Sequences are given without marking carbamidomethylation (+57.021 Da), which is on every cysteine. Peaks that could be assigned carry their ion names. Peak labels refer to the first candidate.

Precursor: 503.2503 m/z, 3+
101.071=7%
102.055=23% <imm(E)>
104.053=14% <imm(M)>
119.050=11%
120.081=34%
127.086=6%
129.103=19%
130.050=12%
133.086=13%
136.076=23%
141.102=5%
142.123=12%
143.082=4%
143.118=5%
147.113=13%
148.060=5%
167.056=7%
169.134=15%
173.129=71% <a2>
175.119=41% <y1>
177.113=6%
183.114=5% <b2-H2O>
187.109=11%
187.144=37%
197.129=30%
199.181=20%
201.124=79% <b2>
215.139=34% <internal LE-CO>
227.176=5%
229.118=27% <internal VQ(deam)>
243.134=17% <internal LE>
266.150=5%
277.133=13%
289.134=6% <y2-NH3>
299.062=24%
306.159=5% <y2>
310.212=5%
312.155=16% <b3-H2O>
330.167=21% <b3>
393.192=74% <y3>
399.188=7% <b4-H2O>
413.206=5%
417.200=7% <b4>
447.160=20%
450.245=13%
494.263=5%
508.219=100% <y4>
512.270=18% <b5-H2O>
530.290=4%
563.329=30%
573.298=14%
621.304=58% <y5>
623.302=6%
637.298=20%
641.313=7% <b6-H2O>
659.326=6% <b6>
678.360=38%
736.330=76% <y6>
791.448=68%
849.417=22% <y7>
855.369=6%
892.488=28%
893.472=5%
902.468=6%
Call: TVQ(deam)SLEIDLDSMR (0.99)
Formula: C62H106N16O25S; Mass error: +3.6 ppm; Species: Homo sapiens

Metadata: Taxon: Homo sapiens. The sample: material: cell line; strain: OVCA433. Digestion of the proteins employed trypsin. The fragments were produced by HCD.